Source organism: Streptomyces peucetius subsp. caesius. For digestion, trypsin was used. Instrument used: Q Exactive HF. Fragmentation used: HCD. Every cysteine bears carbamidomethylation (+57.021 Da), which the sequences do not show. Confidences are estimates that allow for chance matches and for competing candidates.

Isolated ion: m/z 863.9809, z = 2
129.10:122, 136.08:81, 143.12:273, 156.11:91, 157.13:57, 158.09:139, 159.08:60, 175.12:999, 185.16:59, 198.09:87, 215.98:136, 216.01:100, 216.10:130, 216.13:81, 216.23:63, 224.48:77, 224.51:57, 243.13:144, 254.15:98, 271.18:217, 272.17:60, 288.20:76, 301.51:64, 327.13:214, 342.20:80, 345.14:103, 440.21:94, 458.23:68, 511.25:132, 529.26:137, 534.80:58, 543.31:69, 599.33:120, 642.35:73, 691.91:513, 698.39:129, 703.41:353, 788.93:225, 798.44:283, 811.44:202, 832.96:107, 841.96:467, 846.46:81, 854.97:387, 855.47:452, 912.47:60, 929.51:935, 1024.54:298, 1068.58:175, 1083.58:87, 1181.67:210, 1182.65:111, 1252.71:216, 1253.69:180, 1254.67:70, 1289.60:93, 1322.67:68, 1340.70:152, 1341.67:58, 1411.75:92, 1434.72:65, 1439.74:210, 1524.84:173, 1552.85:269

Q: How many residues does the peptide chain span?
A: A total of 17 residues.

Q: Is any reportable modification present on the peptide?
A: The answer is no.

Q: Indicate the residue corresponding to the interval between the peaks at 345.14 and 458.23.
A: A gap of 113.09 fits leucine or isoleucine (L/I), residue mass 113.08.

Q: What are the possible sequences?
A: GGTELALRPEGTASVLR
P(correct): 99%

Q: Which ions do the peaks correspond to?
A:
  158.09 y_1-NH3
  159.08 int. GT
  175.12 y_1
  198.09 b_3-H2O
  243.13 int. EL
  271.18 y_2-NH3
  288.20 y_2
  327.13 b_4-H2O
  345.14 b_4
  440.21 b_5-H2O
  458.23 b_5
  511.25 b_6-H2O
  529.26 b_6
  534.80 y_10-NH3^2
  543.31 y_10^2
  642.35 b_7
  691.91 y_13^2
  703.41 y_7
  798.44 b_8
  854.97 p-H2O^2
  855.47 p-NH3^2
  912.47 y_9-NH3
  929.51 y_9
  1024.54 b_10
  1068.58 y_10-NH3
  1181.67 y_11-NH3
  1252.71 y_12-NH3
  1322.67 b_14-H2O
  1340.70 b_14
  1411.75 a_15
  1439.74 b_15
  1524.84 a_16
  1552.85 b_16

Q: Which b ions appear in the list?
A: b4, b5, b6, b7, b8, b10, b14, b15 and b16.